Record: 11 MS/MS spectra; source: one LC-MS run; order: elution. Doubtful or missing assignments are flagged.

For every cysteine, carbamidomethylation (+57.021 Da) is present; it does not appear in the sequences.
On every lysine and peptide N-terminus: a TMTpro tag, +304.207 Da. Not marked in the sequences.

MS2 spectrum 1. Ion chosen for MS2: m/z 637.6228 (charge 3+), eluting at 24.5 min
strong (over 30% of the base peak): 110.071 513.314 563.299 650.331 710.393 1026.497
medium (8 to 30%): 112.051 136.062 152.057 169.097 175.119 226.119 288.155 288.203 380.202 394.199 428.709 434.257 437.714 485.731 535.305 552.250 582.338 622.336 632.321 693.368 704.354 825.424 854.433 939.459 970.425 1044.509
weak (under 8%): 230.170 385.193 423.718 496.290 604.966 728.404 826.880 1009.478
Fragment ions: {"175.119": "y1", "288.203": "y2", "513.314": "y4", "434.257": "b1", "563.299": "b2", "650.331": "b3", "394.199": "b4++", "437.714": "b5++", "552.250": "b7++", "496.290": "y4-NH3", "582.338": "y5-H3PO4", "710.393": "y6-H3PO4", "825.424": "y7-H3PO4", "939.459": "y8-H3PO4", "1026.497": "y9-H3PO4", "632.321": "b3-H2O", "385.193": "b4-H2O++", "428.709": "b5-H2O++", "485.731": "b6-H2O++", "535.305": "a2", "622.336": "a3", "604.966": "parent-H3PO4+++", "226.119": "internal PQ", "110.071": "imm H"}
Interpretation: EESHSNDQS[Phospho]PQIR
Assignment confidence: 99%
PTMs: phosphorylation on S9 | Bond coverage: 9 of 12

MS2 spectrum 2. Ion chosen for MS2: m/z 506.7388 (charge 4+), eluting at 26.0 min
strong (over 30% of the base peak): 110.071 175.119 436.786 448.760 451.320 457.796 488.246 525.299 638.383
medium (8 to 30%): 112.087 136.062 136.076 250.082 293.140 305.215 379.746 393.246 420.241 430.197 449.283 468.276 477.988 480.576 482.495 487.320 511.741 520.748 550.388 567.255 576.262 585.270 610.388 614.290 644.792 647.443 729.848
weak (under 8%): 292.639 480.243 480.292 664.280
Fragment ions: {"175.119": "y1", "488.246": "y4", "468.276": "b1", "525.299": "b2", "638.383": "b3", "614.290": "y6-H3PO4", "511.741": "y9-H3PO4++", "576.262": "y10-H3PO4++", "644.792": "y11-H3PO4++", "729.848": "y13-H3PO4++", "610.388": "a3", "110.071": "imm H", "112.087": "imm R-NH3", "136.076": "imm Y", "305.215": "cleaved tag"}
Interpretation: YGLHEHRDGS[Phospho]PTDR
Assignment confidence: 99%
PTMs: phosphorylation on S10 | Bond coverage: 5 of 13

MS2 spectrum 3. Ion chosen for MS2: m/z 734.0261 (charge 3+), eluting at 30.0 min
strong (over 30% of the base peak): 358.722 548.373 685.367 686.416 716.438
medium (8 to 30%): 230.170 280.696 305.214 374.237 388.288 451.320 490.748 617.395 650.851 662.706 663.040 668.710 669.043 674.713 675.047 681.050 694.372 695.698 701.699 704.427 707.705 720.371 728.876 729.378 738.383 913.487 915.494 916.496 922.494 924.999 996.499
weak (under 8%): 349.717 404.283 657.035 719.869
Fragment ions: {"451.320": "y1", "548.373": "y2", "404.283": "b1", "280.696": "b2++", "617.395": "y3-H3PO4", "704.427": "y4-H3PO4", "716.438": "b4-H3PO4", "358.722": "b4-H3PO4++", "490.748": "b6-H2O++", "650.851": "b10-H3PO4++", "694.372": "b11-H3PO4++", "305.214": "cleaved tag"}
Interpretation: VRSS[Phospho]PSGNTQSS[Phospho]PK
Assignment confidence: 85%
Alternative assignments: VRS[Phospho]SPSGNTQSS[Phospho]PK, probability 10%
PTMs: phosphorylation on S4 and phosphorylation on S12 | Bond coverage: 4 of 13

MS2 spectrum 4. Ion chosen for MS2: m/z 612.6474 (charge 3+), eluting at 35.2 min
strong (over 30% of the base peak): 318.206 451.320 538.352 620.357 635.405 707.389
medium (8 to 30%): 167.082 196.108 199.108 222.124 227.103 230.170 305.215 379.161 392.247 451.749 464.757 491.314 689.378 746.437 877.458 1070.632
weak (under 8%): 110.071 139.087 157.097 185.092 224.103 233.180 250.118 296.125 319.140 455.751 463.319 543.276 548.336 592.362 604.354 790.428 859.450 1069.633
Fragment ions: {"451.320": "y1", "538.352": "y2", "635.405": "y3", "318.206": "y3++", "392.247": "b1", "491.314": "b2", "620.357": "b3", "707.389": "b4", "746.437": "y4-H2O", "689.378": "b4-H2O", "790.428": "b5-H2O", "877.458": "b6-H3PO4", "463.319": "a2", "592.362": "a3", "157.097": "internal PS-CO", "167.082": "internal PS-H2O", "185.092": "internal PS", "199.108": "internal PE-CO", "227.103": "internal PE", "305.215": "cleaved tag"}
Interpretation: SVESTS[Phospho]PEPSK
Assignment confidence: 90%
Alternative assignments: SVEST[Phospho]SPEPSK, probability 5%
PTMs: phosphorylation on S6 | Bond coverage: 7 of 10

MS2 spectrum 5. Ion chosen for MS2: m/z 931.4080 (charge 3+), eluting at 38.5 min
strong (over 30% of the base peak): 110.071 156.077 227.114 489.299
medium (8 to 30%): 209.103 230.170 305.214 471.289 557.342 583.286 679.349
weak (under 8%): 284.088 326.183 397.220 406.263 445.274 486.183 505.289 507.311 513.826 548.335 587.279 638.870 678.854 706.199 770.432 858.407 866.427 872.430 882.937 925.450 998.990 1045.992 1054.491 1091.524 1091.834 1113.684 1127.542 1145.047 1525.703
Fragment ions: {"156.077": "y1", "227.114": "y2", "326.183": "y3", "397.220": "y4", "583.286": "y6", "406.263": "b1", "587.279": "b2", "678.854": "b10++", "209.103": "y2-H2O", "1054.491": "y21-H3PO4++", "489.299": "b2-H3PO4", "505.289": "internal PPPGR", "110.071": "imm H", "305.214": "cleaved tag", "679.349": "b10++ iso1"}
Interpretation: TT[Phospho]PPPGRPPAPSS[Phospho]EEEDGEAVAH
Assignment confidence: 45%
Alternative assignments: TT[Phospho]PPPGRPPAPS[Phospho]SEEEDGEAVAH, probability 40%; other, probability 15%

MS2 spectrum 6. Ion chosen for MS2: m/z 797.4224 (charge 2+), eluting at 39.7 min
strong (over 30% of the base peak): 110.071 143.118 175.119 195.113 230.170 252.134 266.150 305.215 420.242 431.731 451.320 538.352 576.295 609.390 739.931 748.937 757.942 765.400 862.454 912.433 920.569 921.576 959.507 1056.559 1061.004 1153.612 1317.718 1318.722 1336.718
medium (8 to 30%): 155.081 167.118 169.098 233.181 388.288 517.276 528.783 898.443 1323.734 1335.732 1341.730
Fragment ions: {"451.320": "y1", "538.352": "y2", "609.390": "y3", "920.569": "y6", "420.242": "b1", "576.295": "b3-H3PO4", "305.215": "cleaved tag"}
Interpretation: DSS[Phospho]PTLASK
Assignment confidence: 85%
Alternative assignments: DS[Phospho]SPTLASK, probability 10%
PTMs: phosphorylation on S3 | Bond coverage: 5 of 8

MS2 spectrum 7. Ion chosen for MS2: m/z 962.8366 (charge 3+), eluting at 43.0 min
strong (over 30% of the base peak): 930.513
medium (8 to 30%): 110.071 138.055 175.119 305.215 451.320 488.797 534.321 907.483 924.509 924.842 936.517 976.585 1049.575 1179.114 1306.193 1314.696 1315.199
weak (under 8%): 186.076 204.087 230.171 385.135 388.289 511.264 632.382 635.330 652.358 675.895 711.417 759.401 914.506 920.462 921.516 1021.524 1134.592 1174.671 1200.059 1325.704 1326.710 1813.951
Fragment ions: {"451.320": "y1", "976.585": "y6", "488.797": "y6++", "534.321": "b3", "1021.524": "b7", "511.264": "b7++", "305.215": "cleaved tag"}
Interpretation: SAASREDLVGPEVGAS[Phospho]PQSGRK
Assignment confidence: 60%
Alternative assignments: other, probability 40%

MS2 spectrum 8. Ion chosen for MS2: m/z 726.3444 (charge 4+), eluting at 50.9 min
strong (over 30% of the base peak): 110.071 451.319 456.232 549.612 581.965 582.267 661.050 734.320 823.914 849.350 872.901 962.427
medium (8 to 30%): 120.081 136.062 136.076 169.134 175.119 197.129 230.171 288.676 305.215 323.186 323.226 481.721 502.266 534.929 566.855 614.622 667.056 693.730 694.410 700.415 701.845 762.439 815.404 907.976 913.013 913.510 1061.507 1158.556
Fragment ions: {"175.119": "y1", "456.232": "y4", "734.320": "y6", "849.350": "y7", "962.427": "y8", "481.721": "y8++", "1061.507": "y9", "1158.556": "y10", "288.676": "b2++", "872.901": "b12++", "582.267": "b12+++", "614.622": "b13+++", "323.186": "b3-H3PO4++", "823.914": "b12-H3PO4++", "701.845": "parent-H3PO4++++", "169.134": "internal PV-CO", "197.129": "internal PV", "110.071": "imm H", "120.081": "imm F", "136.076": "imm Y", "305.215": "cleaved tag"}
Interpretation: RDS[Phospho]FDDRGPSLNPVLDYDHGSR
Assignment confidence: 85%
Alternative assignments: other, probability 15%
PTMs: phosphorylation on S3 | Bond coverage: 8 of 21

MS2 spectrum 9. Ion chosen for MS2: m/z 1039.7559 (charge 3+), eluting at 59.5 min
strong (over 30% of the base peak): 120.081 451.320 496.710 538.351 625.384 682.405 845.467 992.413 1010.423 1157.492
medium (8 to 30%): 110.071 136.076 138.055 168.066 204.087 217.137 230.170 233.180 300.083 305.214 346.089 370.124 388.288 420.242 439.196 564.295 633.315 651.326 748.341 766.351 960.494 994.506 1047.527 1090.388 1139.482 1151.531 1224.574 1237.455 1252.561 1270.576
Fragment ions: {"451.320": "y1", "538.351": "y2", "625.384": "y3", "682.405": "y4", "845.467": "y5", "960.494": "y6", "1047.527": "y7", "420.242": "b1", "564.295": "b3", "1090.388": "b7", "1237.455": "b8", "633.315": "b4-H3PO4", "748.341": "b5-H3PO4", "992.413": "b7-H3PO4", "1139.482": "b8-H3PO4", "1252.561": "b9-H3PO4", "346.089": "internal DDD", "120.081": "imm F", "136.076": "imm Y", "305.214": "cleaved tag"}
Interpretation: DSGS[Phospho]DEDFLMEDDDDSDYGSSK
Assignment confidence: 95%
PTMs: phosphorylation on S4 | Bond coverage: 11 of 21

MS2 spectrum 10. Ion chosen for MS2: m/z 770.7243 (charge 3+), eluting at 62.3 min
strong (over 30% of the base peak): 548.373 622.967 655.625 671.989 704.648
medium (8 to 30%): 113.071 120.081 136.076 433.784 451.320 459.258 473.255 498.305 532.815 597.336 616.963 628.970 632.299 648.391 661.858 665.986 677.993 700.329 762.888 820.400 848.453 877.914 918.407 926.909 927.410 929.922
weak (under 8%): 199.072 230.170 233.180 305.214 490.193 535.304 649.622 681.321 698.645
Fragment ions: {"451.320": "y1", "548.373": "y2", "535.304": "b2", "648.391": "b3", "848.453": "b5-H3PO4", "136.076": "imm Y", "305.214": "cleaved tag"}
Interpretation: TEIMS[Phospho]PLYQDEAPK
Assignment confidence: 90%
PTMs: phosphorylation on S5 | Bond coverage: 4 of 13

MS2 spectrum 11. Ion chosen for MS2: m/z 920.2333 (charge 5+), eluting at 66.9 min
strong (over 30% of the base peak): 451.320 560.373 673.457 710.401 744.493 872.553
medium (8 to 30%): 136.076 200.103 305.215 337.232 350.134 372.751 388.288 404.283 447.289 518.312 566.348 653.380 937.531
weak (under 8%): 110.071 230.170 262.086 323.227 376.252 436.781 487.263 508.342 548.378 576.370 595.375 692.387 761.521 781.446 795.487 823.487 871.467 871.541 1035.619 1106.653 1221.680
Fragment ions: {"451.320": "y1", "566.348": "y2", "653.380": "y3", "710.401": "y4", "823.487": "y5", "937.531": "y6", "376.252": "b1", "447.289": "b2", "560.373": "b3", "673.457": "b4", "744.493": "b5", "872.553": "b6", "1035.619": "b7", "1106.653": "b8", "1221.680": "b9", "692.387": "y4-H2O", "200.103": "internal AQ", "262.086": "internal M[Oxidation]N", "350.134": "internal YAD", "136.076": "imm Y", "305.215": "cleaved tag"}
Interpretation: AALLAQYADVTDEEDEADEKDDS[Phospho]GATTM[Oxidation]NIGSDK
Assignment confidence: 30%
Alternative assignments: AALLAQYADVT[Phospho]DEEDEADEKDDSGATTM[Oxidation]NIGSDK, probability 20%; AALLAQYADVTDEEDEADEKDDSGAT[Phospho]TM[Oxidation]NIGSDK, probability 20%; AALLAQYADVTDEEDEADEKDDSGATT[Phospho]M[Oxidation]NIGSDK, probability 15%

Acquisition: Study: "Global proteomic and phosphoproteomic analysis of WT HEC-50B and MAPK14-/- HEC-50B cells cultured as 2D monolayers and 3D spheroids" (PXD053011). Species: Homo sapiens. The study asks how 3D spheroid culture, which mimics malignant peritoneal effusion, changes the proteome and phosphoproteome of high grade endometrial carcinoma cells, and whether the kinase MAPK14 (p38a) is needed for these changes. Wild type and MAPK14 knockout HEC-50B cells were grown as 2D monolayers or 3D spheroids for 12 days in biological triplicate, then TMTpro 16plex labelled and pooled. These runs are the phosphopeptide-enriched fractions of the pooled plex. CSK lysis, reduction/alkylation, LysC/trypsin digestion, TMTpro 16plex labelling, pooling, high pH reversed-phase fractionation, Fe-NTA phosphopeptide enrichment; nanoLC on Aurora C18, 100 min gradient, Orbitrap Exploris 480 turboTMTpro, HCD. Sample details: strain: HEC-50B; material: cells; time: 12 days culture; extract: phosphopeptides (Fe-NTA enrichment); mixed conditions: wild type and MAPK14 knockout, 2D monolayer and 3D spheroid; fraction: 2. Proteolysis was carried out with trypsin. The fragmentation method was HCD, and the measurements were made on Orbitrap Exploris 480.